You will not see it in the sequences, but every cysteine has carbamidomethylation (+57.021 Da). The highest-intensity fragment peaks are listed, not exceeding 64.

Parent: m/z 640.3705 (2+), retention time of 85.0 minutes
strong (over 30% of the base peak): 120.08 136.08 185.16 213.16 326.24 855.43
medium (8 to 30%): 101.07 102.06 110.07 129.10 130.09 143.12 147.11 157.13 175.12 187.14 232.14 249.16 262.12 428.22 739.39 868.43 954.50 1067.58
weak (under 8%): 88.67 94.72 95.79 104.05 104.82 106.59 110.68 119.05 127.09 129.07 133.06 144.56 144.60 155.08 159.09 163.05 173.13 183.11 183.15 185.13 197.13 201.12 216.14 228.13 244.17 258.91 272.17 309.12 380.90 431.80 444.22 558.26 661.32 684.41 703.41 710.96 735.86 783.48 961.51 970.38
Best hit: IVIVPSINPDGR
Confidence: 99%
Modifications: none | Elemental formula: C57H98N16O17 | Theoretical neutral mass: 1278.7296 Da | Precursor error: -2.5 ppm | Intensity explained: 46% | Source protein: Carboxypeptidase D, a (cpda, A0A8C4E399) | Measured neutral mass: 1278.726 Da
Peak labels: {"173.13": "SI-CO internal", "175.12": "y1", "183.11": "SI-H2O internal", "185.16": "a2", "197.13": "VP internal", "201.12": "SI internal", "213.16": "b2", "228.13": "IN internal", "232.14": "y2", "326.24": "b3", "428.22": "y8²⁺", "444.22": "y4", "558.26": "y5", "855.43": "y8", "954.50": "y9", "1067.58": "y10"}

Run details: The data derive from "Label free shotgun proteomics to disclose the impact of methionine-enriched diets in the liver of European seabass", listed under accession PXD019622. The specimen is from Dicentrarchus labrax. Conditions of this sample: material: liver; time: 85 days of feeding. The proteins were cleaved with trypsin. These spectra were measured on Q Exactive.